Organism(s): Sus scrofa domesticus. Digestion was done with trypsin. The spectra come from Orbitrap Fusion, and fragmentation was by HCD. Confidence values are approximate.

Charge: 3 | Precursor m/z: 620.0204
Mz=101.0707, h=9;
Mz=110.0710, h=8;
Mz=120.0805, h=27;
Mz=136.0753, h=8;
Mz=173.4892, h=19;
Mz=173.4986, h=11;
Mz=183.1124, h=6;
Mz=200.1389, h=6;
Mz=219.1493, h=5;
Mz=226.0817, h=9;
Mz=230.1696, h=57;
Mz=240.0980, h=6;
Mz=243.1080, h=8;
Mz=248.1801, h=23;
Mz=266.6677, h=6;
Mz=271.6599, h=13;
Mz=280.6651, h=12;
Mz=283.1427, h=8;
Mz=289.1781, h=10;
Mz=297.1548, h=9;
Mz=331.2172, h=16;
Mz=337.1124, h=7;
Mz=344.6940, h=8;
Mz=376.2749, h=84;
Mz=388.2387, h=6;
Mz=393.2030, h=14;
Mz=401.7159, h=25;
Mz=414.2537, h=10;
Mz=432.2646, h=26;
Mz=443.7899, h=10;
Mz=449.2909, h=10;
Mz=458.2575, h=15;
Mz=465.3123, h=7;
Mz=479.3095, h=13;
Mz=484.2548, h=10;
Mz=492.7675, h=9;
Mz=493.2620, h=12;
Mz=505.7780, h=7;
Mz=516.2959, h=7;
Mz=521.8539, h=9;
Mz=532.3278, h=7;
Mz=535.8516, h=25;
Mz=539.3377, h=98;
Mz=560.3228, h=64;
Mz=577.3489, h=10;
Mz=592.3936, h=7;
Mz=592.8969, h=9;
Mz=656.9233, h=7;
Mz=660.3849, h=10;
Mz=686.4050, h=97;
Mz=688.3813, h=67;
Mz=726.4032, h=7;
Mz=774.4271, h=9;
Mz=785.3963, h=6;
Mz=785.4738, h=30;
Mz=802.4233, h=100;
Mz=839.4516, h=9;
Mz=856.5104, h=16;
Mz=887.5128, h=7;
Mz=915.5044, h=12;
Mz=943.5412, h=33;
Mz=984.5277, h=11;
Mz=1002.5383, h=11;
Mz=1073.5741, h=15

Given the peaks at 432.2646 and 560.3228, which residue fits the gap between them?
The spacing of 128.0582 matches glutamine (Q), whose residue mass is 128.0586.

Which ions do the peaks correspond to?
376.27 y1+ +K[TMT6plex], 539.34 y2+ +Y, 686.41 y3+ +F, 785.47 y4+ +V, 856.51 y5+ +A, 943.54 y6+ +S, 331.22 b1+ +[TMT6plex]-T, 432.26 b2+ +T, 560.32 b3+ +Q, 688.38 b4+ +Q, 802.42 b5+ +N, 915.50 b6+ +I, 1002.54 b7+ +S, 1073.57 b8+ +A, 414.25 b2-H2O+, 785.40 b5-NH3+, 984.53 b7-H2O+, 532.33 a3+, 660.38 a4+, 774.43 a5+, 887.51 a6+, 243.11 internal QN, 101.07 Imm-Q, 120.08 Imm-F, 136.08 Imm-Y, 230.17 cleaved tag

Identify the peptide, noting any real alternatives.
[TMT6plex]-TTQQNISAVFYK[TMT6plex]
Confidence in the match: high

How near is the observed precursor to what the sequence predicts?
With a calculated m/z of 620.0207, the error comes to -0.4 ppm.